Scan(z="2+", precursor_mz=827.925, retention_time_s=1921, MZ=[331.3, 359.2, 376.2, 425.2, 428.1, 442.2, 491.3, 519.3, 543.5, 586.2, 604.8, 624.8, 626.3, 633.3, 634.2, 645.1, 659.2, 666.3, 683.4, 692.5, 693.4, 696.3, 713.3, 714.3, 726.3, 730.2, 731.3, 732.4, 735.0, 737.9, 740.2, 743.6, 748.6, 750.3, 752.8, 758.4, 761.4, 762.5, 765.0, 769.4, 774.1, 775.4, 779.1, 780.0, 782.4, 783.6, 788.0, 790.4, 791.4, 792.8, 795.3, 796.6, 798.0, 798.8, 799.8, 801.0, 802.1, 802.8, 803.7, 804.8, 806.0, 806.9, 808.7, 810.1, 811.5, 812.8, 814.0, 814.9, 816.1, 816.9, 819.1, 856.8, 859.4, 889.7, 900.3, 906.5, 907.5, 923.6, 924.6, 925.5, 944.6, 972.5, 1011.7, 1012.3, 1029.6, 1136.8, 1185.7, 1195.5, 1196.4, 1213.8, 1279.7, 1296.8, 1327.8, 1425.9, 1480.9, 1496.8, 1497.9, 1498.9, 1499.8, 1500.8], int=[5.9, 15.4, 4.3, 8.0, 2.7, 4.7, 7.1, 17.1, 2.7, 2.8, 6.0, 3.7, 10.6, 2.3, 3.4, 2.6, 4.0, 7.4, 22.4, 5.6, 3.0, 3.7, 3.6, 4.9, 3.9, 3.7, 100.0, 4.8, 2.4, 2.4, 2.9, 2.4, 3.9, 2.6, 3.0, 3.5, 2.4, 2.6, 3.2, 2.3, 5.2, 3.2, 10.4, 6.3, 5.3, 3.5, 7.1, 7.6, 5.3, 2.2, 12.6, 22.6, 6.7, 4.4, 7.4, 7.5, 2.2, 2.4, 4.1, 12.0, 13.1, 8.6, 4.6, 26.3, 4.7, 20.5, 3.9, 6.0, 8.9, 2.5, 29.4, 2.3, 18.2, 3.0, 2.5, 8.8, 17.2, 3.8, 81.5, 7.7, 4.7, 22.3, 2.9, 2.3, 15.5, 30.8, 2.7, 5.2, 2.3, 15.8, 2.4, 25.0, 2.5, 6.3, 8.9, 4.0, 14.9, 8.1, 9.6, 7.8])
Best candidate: [+229.1629]-EC[+57.0215]PDQLGPSPK[+42.0106]R [secure]
Elemental formula: C67[13C]4H116N19[15N]O23S | Calculated mass: 1653.8347 Da | Matched intensity: 56% | Cleavages seen: 8 of 11 | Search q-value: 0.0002 | Residues whose order the peaks leave open: P3-D4, P8-S9, P10-K11
Peak annotations: 731.3 b4, 924.6 y8, 1136.8 y10, 819.1 prec-18(2+), 1296.8 y11, 796.6 y7, 683.4 y6, 972.5 b6, 859.4 b5, 907.5 y8-17, 519.3 b2, 1213.8 b9, 1029.6 b7, 359.2 b1, 626.3 y5, 1480.9 b11, 906.5 y8-18, 425.2 y3-17, 925.5 y8 M+1, 491.3 a2, 331.3 a1, 1195.5 b9-18, 732.4 b4 M+1, 713.3 b4-18, 1279.7 y11-17, 1196.4 b9-18 M+1

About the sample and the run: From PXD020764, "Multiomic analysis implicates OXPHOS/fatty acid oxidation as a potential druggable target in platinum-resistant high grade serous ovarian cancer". The sample was prepared from Homo sapiens. Digestion of the proteins employed trypsin. Mass spectrometer Orbitrap Fusion, fragmentation CID. The fragment scans are low resolution (about ±0.5 m/z).